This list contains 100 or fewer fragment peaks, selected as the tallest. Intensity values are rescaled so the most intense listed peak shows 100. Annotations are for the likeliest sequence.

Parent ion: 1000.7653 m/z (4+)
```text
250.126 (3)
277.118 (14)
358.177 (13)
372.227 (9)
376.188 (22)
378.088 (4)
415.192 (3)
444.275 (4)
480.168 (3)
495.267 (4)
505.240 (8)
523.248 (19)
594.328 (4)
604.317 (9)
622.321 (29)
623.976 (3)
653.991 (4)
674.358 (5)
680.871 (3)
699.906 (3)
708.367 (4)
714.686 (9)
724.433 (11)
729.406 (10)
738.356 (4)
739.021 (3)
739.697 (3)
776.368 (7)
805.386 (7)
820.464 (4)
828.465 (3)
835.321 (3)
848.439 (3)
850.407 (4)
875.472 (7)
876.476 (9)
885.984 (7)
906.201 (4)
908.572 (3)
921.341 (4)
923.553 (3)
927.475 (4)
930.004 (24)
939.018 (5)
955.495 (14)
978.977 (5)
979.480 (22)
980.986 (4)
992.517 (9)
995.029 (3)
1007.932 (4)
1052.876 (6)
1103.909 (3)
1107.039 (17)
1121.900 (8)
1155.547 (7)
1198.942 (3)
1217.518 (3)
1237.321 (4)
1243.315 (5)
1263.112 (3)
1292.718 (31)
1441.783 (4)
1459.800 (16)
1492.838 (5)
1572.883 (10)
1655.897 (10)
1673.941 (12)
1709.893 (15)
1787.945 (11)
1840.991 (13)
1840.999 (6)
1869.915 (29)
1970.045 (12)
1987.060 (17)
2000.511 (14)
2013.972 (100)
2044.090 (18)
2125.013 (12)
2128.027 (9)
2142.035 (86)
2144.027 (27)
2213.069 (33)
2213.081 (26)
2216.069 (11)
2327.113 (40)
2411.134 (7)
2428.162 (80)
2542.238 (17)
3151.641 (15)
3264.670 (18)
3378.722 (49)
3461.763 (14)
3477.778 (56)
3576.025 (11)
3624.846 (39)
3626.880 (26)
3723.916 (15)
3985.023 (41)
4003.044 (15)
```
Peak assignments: 372.23 [y4], 1292.72 [y13], 1492.84 [y15 +TV], 1709.89 [y17 +GC(+57.02)], 1869.92 [y18 +C(+57.02)], 623.98 [y18+++], 978.98 [y19++ +S], 2013.97 [y20 +G], 2142.04 [y21 +Q], 714.69 [y21+++], 2213.07 [y22 +A], 1107.04 [y22++], 738.36 [y22+++], 2327.11 [y23 +N], 776.37 [y23+++], 2428.16 [y24 +T], 955.50 [y28+++], 3264.67 [y32], 3378.72 [y33 +N], 3477.78 [y34 +V], 3624.85 [y35 +F], 3723.92 [y36 +V], 277.12 [b2 +EF], 376.19 [b3 +V], 523.25 [b4 +F], 622.32 [b5 +V], 850.41 [b7 +NN], 1459.80 [b13], 1572.88 [b14 +I], 1673.94 [b15 +T], 1787.95 [b16 +N], 930.00 [b17++ +A], 1987.06 [b18 +Q], 2044.09 [b19 +G], 2125.01 [y21-NH3], 1155.55 [y23-NH3++], 2411.13 [y24-NH3], 358.18 [b3-H2O], 505.24 [b4-H2O], 604.32 [b5-H2O], 1441.78 [b13-H2O], 1655.90 [b15-H2O], 828.47 [b15-H2O++], 885.98 [b16-NH3++], 1841.00 [b17-H2O], 1970.05 [b18-NH3], 594.33 [a5], 2000.51 [prec++], 378.09 [internal-C(+57.02)GC(+57.02)], 415.19 [internal-TNAQ]
Likeliest peptide: EFVFVNNGTKPLIITNAQGSC(+57.02)GC(+57.02)TVPTSPKEPIAPGAK - firm
Formula: C176H283N47O55S2 | Calculated monoisotopic mass: 3999.0234 Da | Share of listed intensity explained: 70% | Bonds covered: 19 of 37 | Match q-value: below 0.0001 | Source protein: DUF1573 domain-containing protein (SAMN05444388_101189, A0A1M5FZN7) | Protein positions: 54-91 | Species: Flavobacterium johnsoniae | Order not fixed by the main ion series: E1-F2, G8-K10, P11-I13, G22-C23, T24-V25, P26-A34, P35-K38

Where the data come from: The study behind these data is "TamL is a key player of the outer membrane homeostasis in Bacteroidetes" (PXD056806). The sample material stems from Flavobacterium johnsoniae. Sample details: medium: CYE medium. The proteins had been digested by trypsin. MS instrument: timsTOF Pro.